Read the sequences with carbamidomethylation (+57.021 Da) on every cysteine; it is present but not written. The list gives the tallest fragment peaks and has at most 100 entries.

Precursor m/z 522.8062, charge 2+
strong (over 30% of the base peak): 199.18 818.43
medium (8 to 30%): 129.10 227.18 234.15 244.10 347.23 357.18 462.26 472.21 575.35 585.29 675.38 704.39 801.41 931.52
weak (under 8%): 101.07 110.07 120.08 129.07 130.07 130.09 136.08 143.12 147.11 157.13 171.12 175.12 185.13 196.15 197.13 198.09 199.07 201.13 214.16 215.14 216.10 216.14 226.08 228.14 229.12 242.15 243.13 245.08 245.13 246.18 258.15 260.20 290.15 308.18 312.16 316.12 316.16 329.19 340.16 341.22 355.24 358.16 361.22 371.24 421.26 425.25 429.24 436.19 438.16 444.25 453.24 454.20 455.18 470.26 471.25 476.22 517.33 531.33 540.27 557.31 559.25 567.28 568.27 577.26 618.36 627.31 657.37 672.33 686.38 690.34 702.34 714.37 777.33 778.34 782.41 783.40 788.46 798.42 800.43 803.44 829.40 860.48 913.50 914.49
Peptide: IINEIDLSK
Confidence: very strong, 99%
Chemical formula: C46H81N11O16; Mass error: +11.1 ppm; Cleavages seen: 8 of 8; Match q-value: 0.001; Order taken from the database: none
Ion assignments: {"129.10": "y(1)-H2O", "130.09": "y(1)-NH3", "147.11": "y(1)", "199.18": "a(2)", "201.13": "internal LS", "215.14": "internal EI-CO", "216.10": "internal NE-CO", "216.14": "y(2)-H2O", "226.08": "internal NE-H2O", "227.18": "b(2)", "228.14": "internal IN", "229.12": "internal ID", "234.15": "y(2)", "243.13": "internal EI", "244.10": "internal NE", "316.16": "internal DLS", "340.16": "internal EID-H2O", "341.22": "b(3)", "347.23": "y(3)", "357.18": "internal INE", "358.16": "internal EID", "429.24": "internal IDLS", "444.25": "y(4)-H2O", "453.24": "b(4)-NH3", "462.26": "y(4)", "470.26": "b(4)", "471.25": "internal EIDL", "472.21": "internal NEID", "575.35": "y(5)", "686.38": "y(6)-H2O", "704.39": "y(6)", "800.43": "y(7)-H2O", "801.41": "y(7)-NH3", "818.43": "y(7)", "913.50": "y(8)-H2O", "914.49": "y(8)-NH3", "931.52": "y(8)"}

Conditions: Digest: trypsin. Instrument: Orbitrap Fusion Lumos; fragmentation: HCD.